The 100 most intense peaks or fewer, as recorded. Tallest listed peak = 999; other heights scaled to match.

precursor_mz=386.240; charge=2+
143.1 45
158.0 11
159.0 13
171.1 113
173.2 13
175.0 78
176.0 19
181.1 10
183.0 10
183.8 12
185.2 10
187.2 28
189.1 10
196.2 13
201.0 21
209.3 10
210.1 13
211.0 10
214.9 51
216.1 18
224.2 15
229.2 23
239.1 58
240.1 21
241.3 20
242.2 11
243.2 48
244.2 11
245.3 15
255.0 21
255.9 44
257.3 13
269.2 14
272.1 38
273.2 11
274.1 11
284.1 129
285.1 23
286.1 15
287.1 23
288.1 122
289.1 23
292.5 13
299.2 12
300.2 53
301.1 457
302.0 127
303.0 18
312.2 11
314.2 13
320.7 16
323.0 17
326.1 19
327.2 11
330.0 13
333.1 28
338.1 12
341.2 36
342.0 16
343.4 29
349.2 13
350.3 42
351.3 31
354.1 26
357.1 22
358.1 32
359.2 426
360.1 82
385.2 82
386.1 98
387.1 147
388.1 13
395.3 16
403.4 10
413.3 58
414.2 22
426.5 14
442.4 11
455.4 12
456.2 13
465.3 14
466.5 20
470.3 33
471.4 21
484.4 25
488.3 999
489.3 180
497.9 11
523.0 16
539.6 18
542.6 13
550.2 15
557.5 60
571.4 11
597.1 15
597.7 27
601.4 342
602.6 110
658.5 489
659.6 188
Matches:
1) LGIEALR - very high
Modifications: none; Calculated monoisotopic mass: 770.4650 Da; Matched intensity: 66%; Cleavages seen: 6 of 6; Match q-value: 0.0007; Residues whose order the peaks leave open: none
Ion assignments: 143.1 a2, 171.1 b2, 175.0 y1, 284.1 b3, 288.1 y2, 301.1 y5(2+), 341.2 y3-H2O, 359.2 y3, 360.1 y3 isotope, 413.3 b4, 414.2 b4 isotope, 470.3 y4-H2O, 488.3 y4, 489.3 y4 isotope, 601.4 y5, 602.6 y5 isotope, 658.5 y6, 659.6 y6 isotope

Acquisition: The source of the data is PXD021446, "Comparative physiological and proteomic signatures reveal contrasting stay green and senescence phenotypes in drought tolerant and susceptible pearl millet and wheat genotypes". Species listed for the study: Triticum aestivum and [Pennisetum] glaucum subsp. monodii. Sample conditions: extract: total protein, SDS-PAGE pre-fractionated, in-gel tryptic digest. Enzyme: trypsin. Spectra were acquired by CID fragmentation; the instrument was LTQ Orbitrap Elite. Fragment masses are of low resolution, good to about 0.5 m/z.